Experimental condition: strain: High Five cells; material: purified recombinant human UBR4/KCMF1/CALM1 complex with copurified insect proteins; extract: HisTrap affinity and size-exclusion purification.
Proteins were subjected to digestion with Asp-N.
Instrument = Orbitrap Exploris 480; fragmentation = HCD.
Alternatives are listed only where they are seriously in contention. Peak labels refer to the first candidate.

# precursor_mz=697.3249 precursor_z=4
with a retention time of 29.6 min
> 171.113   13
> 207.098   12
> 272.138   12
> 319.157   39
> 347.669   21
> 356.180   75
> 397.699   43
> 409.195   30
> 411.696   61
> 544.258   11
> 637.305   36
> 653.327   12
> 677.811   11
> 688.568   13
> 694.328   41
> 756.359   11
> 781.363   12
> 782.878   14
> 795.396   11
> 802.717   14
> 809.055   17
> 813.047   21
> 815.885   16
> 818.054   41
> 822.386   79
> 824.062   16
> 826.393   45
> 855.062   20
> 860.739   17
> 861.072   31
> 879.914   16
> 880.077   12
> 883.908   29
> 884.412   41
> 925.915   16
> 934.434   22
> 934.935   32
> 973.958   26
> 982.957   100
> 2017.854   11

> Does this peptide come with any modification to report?
None.

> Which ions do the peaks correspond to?
y2 207.10 | b2 272.14 | b5++ 319.16 | b6++ 347.67 | b3 409.20 | b7++ 411.70 | b5 637.31 | b6 694.33 | b20+++ 756.36 | y14++ 782.88 | b22+++ 818.05 | b7 822.39 | y15++ 826.39 | b23+++ 860.74 | b23+++ iso1 861.07 | y16++ 883.91 | y16++ iso1 884.41 | y17-NH3++ 925.92 | y17++ 934.43 | y17++ iso1 934.94 | y18-H2O++ 973.96 | y18++ 982.96

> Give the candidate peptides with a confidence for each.
DRHIDGQPTDSGSRPYRQAEGQQTS (very high, 99%)